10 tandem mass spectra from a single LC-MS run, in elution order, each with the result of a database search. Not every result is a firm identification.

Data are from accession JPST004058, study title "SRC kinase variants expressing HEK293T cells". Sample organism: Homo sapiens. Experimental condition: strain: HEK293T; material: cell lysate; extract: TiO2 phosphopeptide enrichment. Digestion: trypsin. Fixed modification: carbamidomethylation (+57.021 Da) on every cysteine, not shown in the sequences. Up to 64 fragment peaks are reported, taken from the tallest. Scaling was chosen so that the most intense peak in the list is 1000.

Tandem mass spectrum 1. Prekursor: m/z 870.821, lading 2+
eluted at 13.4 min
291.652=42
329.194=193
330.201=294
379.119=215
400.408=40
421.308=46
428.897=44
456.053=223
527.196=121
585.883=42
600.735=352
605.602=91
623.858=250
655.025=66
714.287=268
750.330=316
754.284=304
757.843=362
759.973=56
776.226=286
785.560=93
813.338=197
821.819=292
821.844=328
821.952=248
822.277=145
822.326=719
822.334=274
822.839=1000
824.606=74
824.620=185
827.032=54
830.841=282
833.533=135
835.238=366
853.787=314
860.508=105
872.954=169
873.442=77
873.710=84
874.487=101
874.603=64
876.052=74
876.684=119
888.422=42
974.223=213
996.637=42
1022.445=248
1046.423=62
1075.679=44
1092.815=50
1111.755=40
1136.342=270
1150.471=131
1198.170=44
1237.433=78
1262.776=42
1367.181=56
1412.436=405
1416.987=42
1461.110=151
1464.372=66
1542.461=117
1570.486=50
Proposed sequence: KAS[Phospho]GS[Phospho]ENEGDYNPGR
Estimated confidence: 30%
Other candidates: KASGS[Phospho]ENEGDY[Phospho]NPGR (prob. 20%); KAS[Phospho]GSENEGDY[Phospho]NPGR (prob. 10%)
Too few site-determining ions to place the modification firmly.
What each peak is for the leading candidate: 1412.436 -> b_12, 821.819 -> precursor-H3PO4²⁺, 329.194 -> y_3, 1150.471 -> y_10

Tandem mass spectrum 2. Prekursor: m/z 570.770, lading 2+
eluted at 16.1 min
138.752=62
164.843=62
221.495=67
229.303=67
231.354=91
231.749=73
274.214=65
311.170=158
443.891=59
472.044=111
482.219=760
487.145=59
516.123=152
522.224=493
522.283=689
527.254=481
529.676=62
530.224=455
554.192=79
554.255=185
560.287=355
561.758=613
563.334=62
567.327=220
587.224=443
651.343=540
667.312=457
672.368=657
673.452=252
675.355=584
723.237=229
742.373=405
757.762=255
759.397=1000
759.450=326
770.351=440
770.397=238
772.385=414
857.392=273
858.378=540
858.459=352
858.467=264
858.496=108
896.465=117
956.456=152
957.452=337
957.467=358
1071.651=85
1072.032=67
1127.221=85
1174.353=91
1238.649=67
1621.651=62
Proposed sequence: SPVSSQQS[Phospho]LK
Estimated confidence: 95%
Other candidates: SPVSS[Phospho]QQSLK (prob. 5%)
Too few site-determining ions to place the modification firmly.
Elemental formula: C44H78N13O20P; Backbone bonds with an ion: 4 of 9; Protein's organism: Homo sapiens
What each peak is for the leading candidate: 759.397 -> y_7-H3PO4, 672.368 -> y_6-H3PO4, 561.758 -> precursor-H2O²⁺, 527.254 -> y_9²⁺, 770.351 -> y_6, 857.392 -> y_7, 858.467 -> y_8-H3PO4, 956.456 -> y_8, 896.465 -> b_9-H3PO4

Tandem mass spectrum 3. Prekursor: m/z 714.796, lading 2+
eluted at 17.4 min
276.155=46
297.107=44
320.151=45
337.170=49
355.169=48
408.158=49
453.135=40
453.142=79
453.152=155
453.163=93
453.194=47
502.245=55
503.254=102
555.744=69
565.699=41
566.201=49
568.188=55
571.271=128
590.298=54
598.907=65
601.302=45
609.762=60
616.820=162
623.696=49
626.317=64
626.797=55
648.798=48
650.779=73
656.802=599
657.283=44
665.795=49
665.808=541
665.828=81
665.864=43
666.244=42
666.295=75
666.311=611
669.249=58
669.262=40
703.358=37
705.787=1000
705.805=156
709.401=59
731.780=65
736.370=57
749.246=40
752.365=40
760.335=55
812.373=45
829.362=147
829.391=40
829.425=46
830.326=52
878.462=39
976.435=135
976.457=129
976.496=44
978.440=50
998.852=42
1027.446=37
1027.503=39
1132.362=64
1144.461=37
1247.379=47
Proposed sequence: ERS[Phospho]PPLS[Phospho]PEEK
Estimated confidence: 90%
Elemental formula: C54H91N15O26P2; Backbone bonds with an ion: 4 of 10; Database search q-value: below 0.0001; Protein's organism: Homo sapiens
What each peak is: 705.787 -> precursor-H2O²⁺, 665.808 -> precursor-H3PO4²⁺, 453.152 -> b_3, 829.362 -> b_7-H3PO4, 976.435 -> y_8, 571.271 -> y_5-H3PO4, 669.249 -> y_5, 760.335 -> b_6, 502.245 -> y_4, 355.169 -> b_3-H3PO4, 276.155 -> y_2, 878.462 -> y_8-H3PO4

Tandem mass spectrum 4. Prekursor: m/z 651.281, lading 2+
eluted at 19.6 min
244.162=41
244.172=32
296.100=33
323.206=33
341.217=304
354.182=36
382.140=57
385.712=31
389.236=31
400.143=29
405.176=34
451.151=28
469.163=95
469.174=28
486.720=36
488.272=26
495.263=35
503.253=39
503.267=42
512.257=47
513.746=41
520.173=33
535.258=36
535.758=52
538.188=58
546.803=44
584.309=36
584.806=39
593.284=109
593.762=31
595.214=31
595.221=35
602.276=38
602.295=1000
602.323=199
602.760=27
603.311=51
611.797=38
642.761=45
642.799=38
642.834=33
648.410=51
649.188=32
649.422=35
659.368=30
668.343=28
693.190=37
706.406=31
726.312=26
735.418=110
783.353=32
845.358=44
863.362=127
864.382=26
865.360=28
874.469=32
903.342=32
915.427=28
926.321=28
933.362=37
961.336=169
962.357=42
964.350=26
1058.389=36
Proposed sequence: [Gln->pyro-Glu]-QSNSS[Phospho]SGLHPPK
Estimated confidence: 60%
Other candidates: [Gln->pyro-Glu]-QSNS[Phospho]SSGLHPPK (prob. 25%); [Gln->pyro-Glu]-QS[Phospho]NSSSGLHPPK (prob. 10%)
Too few site-determining ions to place the modification firmly.
Protein's organism: Homo sapiens
What each peak is for the leading candidate: 602.295 -> precursor-H3PO4²⁺, 341.217 -> y_3, 961.336 -> b_9, 863.362 -> b_9-H3PO4, 735.418 -> y_7, 469.163 -> b_5-H3PO4, 642.761 -> precursor-NH3²⁺, 244.162 -> y_2, 503.253 -> y_10-H3PO4²⁺, 693.190 -> b_7-H2O, 1058.389 -> b_10, 323.206 -> y_3-H2O, 400.143 -> b_4

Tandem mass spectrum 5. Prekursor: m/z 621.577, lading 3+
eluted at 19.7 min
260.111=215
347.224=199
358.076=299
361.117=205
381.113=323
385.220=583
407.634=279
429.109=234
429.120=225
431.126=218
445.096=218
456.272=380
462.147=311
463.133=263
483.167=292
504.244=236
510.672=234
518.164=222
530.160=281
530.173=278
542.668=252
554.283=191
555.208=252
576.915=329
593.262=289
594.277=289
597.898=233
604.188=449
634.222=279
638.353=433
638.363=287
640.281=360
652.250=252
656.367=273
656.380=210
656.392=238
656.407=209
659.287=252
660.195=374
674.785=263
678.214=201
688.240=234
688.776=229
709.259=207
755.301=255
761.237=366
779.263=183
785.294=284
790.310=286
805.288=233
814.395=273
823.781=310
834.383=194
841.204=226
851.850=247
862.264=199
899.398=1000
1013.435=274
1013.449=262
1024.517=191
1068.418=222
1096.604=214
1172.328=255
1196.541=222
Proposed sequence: CADDSETANY[Phospho]ISAHTK
Estimated confidence: 85%
Elemental formula: C72H112N21O33PS; Backbone bonds with an ion: 7 of 15; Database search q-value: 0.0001; Protein's organism: Homo sapiens
What each peak is: 899.398 -> y_7, 385.220 -> y_3, 660.195 -> b_6-H2O, 761.237 -> b_7-H2O, 593.262 -> y_10²⁺, 638.363 -> y_6-H2O, 656.367 -> y_6, 1013.449 -> y_8, 851.850 -> y_15²⁺, 429.120 -> int(ANY[Phospho]), 678.214 -> b_6, 779.263 -> b_7

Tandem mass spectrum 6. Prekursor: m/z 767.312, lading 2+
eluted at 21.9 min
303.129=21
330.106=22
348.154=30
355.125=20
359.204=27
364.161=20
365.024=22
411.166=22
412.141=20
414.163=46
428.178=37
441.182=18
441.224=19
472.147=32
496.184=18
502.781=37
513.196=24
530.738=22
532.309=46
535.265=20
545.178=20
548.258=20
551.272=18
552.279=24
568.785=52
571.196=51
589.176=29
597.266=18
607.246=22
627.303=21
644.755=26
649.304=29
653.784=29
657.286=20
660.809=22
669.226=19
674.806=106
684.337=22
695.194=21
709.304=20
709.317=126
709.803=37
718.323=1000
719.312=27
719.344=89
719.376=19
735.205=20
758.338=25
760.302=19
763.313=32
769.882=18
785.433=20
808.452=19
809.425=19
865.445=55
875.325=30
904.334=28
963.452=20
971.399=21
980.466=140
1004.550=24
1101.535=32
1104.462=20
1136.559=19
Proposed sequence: DS[Phospho]DGVDGFEAEGKK
Estimated confidence: 90%
Elemental formula: C60H93N16O29P; Backbone bonds with an ion: 5 of 13; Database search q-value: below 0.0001; Protein's organism: Homo sapiens
What each peak is: 718.323 -> precursor-H3PO4²⁺, 980.466 -> y_9, 865.445 -> y_8, 568.785 -> y_11²⁺, 571.196 -> b_6-H3PO4, 532.309 -> y_5, 709.803 -> y_13²⁺, 348.154 -> int(FEA), 904.334 -> b_9-H3PO4, 660.809 -> y_13-H3PO4²⁺, 963.452 -> y_9-NH3, 1136.559 -> y_11

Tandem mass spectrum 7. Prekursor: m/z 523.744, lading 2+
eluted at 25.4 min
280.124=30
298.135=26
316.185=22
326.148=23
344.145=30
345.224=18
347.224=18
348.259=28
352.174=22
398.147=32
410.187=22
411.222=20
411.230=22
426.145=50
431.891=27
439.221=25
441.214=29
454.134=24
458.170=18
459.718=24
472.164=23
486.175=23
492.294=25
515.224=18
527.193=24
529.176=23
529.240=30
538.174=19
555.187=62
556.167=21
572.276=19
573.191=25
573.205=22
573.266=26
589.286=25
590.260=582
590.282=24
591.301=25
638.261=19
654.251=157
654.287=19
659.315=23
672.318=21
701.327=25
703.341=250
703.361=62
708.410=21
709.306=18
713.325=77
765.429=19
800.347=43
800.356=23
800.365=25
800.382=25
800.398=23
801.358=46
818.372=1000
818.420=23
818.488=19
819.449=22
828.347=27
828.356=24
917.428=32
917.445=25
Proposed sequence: EVDIY[Phospho]TVK
Estimated confidence: 99%
Elemental formula: C44H72N9O18P; Backbone bonds with an ion: 5 of 7; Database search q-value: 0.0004
What each peak is: 818.372 -> y_6, 590.260 -> y_4, 703.341 -> y_5, 344.145 -> b_3, 439.221 -> b_4-H2O, 917.445 -> y_7, 800.356 -> y_6-H2O, 352.174 -> y_5²⁺, 347.224 -> y_3, 458.170 -> int(IY[Phospho]T), 515.224 -> precursor-NH3²⁺

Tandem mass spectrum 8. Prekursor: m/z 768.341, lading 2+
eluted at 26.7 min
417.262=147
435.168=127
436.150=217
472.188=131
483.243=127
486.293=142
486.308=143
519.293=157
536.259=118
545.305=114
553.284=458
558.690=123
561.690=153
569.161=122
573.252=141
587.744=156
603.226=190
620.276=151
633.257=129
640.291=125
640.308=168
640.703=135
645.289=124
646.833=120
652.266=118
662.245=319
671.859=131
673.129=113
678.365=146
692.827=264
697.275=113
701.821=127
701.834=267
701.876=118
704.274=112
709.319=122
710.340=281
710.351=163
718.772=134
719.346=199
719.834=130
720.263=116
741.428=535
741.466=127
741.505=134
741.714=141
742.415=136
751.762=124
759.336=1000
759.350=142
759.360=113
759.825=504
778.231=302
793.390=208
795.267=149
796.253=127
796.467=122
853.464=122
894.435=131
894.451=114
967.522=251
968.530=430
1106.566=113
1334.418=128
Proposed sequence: QEGSS[Phospho]PEPVEGLAR
Estimated confidence: 45%
Other candidates: QEGS[Phospho]SPEPVEGLAR (prob. 15%)
Too few site-determining ions to place the modification firmly.
What each peak is for the leading candidate: 759.336 -> precursor-H2O²⁺, 741.428 -> y_7, 759.825 -> precursor-NH3²⁺, 778.231 -> b_7-NH3, 967.522 -> y_9, 719.346 -> precursor-H3PO4²⁺, 569.161 -> b_5, 545.305 -> y_5, 697.275 -> b_7-H3PO4

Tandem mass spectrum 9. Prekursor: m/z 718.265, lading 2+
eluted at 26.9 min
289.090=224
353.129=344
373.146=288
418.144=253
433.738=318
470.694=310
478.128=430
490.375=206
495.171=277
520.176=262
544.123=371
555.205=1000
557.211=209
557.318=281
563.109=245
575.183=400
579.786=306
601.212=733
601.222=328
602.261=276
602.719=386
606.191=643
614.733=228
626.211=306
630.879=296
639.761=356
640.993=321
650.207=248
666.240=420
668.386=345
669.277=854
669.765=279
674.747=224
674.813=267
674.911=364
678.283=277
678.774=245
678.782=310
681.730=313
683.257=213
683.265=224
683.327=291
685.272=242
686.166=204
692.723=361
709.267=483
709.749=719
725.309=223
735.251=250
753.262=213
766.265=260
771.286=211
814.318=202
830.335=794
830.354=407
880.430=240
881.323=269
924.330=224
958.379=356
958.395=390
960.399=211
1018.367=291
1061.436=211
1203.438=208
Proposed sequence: SFY[Phospho]QFQHY[Phospho]R
Estimated confidence: 99%
Elemental formula: C61H80N16O21P2; Backbone bonds with an ion: 7 of 8; Protein's organism: Homo sapiens
What each peak is: 555.205 -> y_3, 669.277 -> precursor-H3PO4²⁺, 830.335 -> y_5, 601.212 -> y_7²⁺, 709.749 -> precursor-NH3²⁺, 606.191 -> b_4, 709.267 -> precursor-H2O²⁺, 478.128 -> b_3, 666.240 -> y_4-NH3, 958.395 -> y_6, 1018.367 -> b_7, 881.323 -> b_6, 418.144 -> y_2, 735.251 -> b_5-H2O, 674.747 -> y_8²⁺, 683.265 -> y_4, 753.262 -> b_5

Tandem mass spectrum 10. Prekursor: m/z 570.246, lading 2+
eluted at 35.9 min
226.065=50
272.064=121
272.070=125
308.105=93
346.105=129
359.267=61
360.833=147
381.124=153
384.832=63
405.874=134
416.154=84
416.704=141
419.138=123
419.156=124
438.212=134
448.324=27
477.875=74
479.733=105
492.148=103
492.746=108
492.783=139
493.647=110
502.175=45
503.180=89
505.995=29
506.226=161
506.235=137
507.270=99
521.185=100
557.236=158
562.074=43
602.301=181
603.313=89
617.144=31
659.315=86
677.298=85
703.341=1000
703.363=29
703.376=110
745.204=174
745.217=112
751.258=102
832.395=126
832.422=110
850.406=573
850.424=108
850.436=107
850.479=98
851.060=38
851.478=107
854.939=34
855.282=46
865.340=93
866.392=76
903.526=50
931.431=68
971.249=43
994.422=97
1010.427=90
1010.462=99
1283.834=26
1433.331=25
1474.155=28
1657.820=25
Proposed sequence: ECFTY[Phospho]VLK
Estimated confidence: 99%
Elemental formula: C49H75N10O17PS; Backbone bonds with an ion: 5 of 7; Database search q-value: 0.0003; Protein's organism: Homo sapiens
What each peak is: 703.341 -> y_5, 850.406 -> y_6, 602.301 -> y_4, 557.236 -> int(TY[Phospho]VL), 416.704 -> y_6-H2O²⁺, 832.395 -> y_6-H2O, 272.070 -> b_2-H2O, 419.138 -> b_3-H2O, 1010.427 -> y_7, 359.267 -> y_3